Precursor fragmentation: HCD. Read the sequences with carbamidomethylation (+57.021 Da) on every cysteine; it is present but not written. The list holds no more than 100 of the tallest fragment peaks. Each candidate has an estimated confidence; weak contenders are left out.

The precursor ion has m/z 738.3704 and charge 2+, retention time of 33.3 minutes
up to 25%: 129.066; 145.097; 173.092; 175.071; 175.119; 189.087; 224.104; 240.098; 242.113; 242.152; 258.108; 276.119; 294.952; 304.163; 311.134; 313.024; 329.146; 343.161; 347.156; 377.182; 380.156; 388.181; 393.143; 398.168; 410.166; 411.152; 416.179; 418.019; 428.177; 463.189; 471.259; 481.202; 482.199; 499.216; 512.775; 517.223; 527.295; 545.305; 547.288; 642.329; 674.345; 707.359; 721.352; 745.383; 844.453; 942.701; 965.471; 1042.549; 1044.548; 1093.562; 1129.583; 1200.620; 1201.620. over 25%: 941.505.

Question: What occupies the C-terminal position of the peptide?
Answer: Arginine, written R.

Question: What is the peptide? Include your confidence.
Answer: SSTASTPVAEQIER
How sure: firm

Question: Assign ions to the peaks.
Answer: 145.097 is int(TA-CO), 173.092 is int(TA), 175.071 is b2+, 175.119 is y1+, 189.087 is int(ST), 242.152 is int(QI), 258.108 is b3-H2O+, 276.119 is b3+, 304.163 is y2+, 329.146 is b4-H2O+, 347.156 is b4+, 416.179 is b5-H2O+, 471.259 is y8++, 512.775 is y9-H2O++, 517.223 is b6-H2O+, 527.295 is y4-H2O+, 545.305 is y4+, 642.329 is y12-H2O++, 674.345 is y5+, 745.383 is y6+, 844.453 is y7+, 941.505 is y8+, 1042.549 is y9+, 1129.583 is y10+, 1200.620 is y11+, 1201.620 is y11+ iso1

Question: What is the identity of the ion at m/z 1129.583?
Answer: That peak, m/z 1129.583, is y10+: the last 10 residues (STPVAEQIER), charge 1+.

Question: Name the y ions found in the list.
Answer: y1, y2, y4, y5, y6, y7, y8, y9, y10 and y11.